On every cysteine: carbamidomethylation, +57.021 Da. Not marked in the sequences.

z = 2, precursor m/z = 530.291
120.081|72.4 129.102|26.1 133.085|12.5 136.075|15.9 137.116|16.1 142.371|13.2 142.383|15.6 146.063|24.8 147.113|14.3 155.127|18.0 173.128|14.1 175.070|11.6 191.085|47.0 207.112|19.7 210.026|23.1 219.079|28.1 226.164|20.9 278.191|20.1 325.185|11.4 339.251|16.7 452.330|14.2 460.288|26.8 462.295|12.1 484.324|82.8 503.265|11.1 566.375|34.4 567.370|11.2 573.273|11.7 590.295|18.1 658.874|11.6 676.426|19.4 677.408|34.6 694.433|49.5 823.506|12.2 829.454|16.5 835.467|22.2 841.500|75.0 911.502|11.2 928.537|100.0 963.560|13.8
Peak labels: y1 (155.127); y2 (226.164); y3 (339.251); y4 (452.330); y5 (566.375); y6 (694.433); y7 (841.500); y8 (928.537); b2 (219.079); y1-H2O (137.116); y6-NH3 (677.408); y8-NH3 (911.502); a2 (191.085); int(FQNL) (503.265); imm F (120.081)
Potential peptides:
  MSFQNLLAK[Label:13C(6)15N(2)] (prob. 99%)
Modified residues: a heavy SILAC label on K9
Chemical formula: C41[13C]6H78N10[15N]2O13S
Bond coverage: 8 of 8
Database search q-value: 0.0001
Protein: AP-3 complex subunit delta-1 (AP3D1, O14617)
Protein's organism: Homo sapiens
Precursor neutral mass: 1058.567 Da
Order taken from the database: none

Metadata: Organism of origin: Homo sapiens. Experimental condition: strain: HEK293T; material: cells; extract: FLAG pull-down of PP7-tagged RNA. Protease used: trypsin. Mass spectrometer: Orbitrap Fusion. Fragmentation method: HCD.